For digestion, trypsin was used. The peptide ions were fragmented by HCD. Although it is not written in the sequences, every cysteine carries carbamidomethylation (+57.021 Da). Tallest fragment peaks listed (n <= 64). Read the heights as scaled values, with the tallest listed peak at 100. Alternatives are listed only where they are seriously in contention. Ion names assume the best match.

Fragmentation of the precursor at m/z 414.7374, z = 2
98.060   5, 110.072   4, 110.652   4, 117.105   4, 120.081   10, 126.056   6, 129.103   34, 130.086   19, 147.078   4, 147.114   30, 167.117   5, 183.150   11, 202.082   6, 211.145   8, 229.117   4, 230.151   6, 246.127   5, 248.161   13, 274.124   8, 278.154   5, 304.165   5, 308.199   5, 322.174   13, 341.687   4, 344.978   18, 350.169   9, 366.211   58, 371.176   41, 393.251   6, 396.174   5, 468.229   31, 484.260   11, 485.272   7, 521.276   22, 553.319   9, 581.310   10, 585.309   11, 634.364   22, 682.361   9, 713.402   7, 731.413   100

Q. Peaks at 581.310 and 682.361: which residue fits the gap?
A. It works out to 101.051, which fits threonine (T) (residue mass 101.048).

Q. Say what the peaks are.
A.
147.114  y1 +K
248.161  y2 +T
521.276  y4 +CI
634.364  y5 +L
731.413  y6 +P
366.211  y6²⁺
308.199  b3 +PPL
468.229  b4 +C
581.310  b5 +I
682.361  b6 +T
129.103  y1-H2O
130.086  y1-NH3
230.151  y2-H2O
713.402  y6-H2O
167.117  a2
553.319  a5
183.150  int PL-CO
211.145  int PL
246.127  int LC-CO
274.124  int LC
371.176  int PLC
484.260  int PLCI
585.309  int PLCIT

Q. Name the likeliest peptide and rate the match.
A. PPLCITK
Confidence: very high